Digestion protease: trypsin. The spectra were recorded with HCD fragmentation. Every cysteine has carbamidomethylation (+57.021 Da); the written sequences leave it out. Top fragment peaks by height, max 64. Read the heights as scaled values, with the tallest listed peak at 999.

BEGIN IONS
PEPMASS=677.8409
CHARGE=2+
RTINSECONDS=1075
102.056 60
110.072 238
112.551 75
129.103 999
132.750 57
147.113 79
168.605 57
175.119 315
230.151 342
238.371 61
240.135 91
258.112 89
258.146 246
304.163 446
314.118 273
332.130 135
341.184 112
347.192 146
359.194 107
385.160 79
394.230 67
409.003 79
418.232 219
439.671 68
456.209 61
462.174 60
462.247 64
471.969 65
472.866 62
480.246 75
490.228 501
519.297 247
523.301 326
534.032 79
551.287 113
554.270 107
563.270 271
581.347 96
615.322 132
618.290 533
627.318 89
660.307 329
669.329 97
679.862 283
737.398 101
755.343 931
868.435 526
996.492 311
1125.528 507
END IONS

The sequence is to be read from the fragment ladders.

Precursor (2+) at m/z 677.8409: neutral mass 1353.667 Da.

y series read C-terminus first; origin at water plus a proton (19.018):
y1 175.119: +156.101 = R
y2 304.163: +129.044 = E
y? 490.228: +186.065 = a gap that fits W, or A + D, or E + G (order open)
y? 618.290: +128.062 = Q
y? 755.343: +137.053 = H
y? 868.435: +113.092 = L/I
y? 996.492: +128.057 = Q
y? 1125.528: +129.036 = E
Mass difference, last y ion to MH+: 229.15 = a gap that fits K + T (order open)

b ladder, read from the N-terminal end, beginning with a proton (1.007):
b2 230.151: +229.144 = a gap that fits K + T (order open)
b3 359.194: +129.043 = E
b? 737.398: +378.204 = a gap, left open

Combined: <gap 229.144>EQLHQ<gap 186.065>ER. These steps give only the mass of each gap. Each L may be isoleucine.

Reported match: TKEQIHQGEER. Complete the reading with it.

The gap of 229.144 is TK, calculated 229.143.
The gap of 186.065 is GE, calculated 186.064.
The peptide's calculated mass is 1353.664 Da.

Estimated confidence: very strong
Fragment assignments: 102.056 (Imm-E); 110.072 (Imm-H); 175.119 (y1); 230.151 (b2); 240.135 (internal KE-H2O); 258.112 (internal EQ); 258.146 (internal KE); 304.163 (y2); 341.184 (b3-H2O); 359.194 (b3); 490.228 (y4); 554.270 (y9-H2O^2); 563.270 (y9^2); 618.290 (y5); 627.318 (y10^2); 669.329 (prec-NH3^2); 737.398 (b6); 755.343 (y6); 868.435 (y7); 996.492 (y8); 1125.528 (y9)